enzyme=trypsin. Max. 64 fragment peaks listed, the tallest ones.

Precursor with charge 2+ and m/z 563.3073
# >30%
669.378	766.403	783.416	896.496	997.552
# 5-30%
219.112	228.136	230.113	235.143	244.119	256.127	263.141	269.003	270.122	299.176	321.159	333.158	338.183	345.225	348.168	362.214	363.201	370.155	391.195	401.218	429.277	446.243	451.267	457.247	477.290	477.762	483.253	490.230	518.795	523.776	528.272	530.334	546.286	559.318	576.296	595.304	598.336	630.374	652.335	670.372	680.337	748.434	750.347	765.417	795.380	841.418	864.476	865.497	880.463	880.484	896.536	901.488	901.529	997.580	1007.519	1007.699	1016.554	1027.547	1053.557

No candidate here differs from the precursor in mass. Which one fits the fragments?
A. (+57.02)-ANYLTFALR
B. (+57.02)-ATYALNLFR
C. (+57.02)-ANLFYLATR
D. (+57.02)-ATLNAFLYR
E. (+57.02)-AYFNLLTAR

Answer D: (+57.02)-ATLNAFLYR. Ion types: b and y; matched: 1 for A, 3 for B, 1 for C, 10 for D and 2 for E.

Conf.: strong
Fragment assignments:
896.496: y7
783.416: y6
669.378: y5
766.403: y6-NH3
997.552: y8
451.267: y3
598.336: y4
652.335: y5-NH3
338.183: y2
219.112: internal AF
333.158: internal NAF
528.272: b5
321.159: y2-NH3
228.136: internal LN
230.113: b2
457.247: b4
446.243: internal LNAF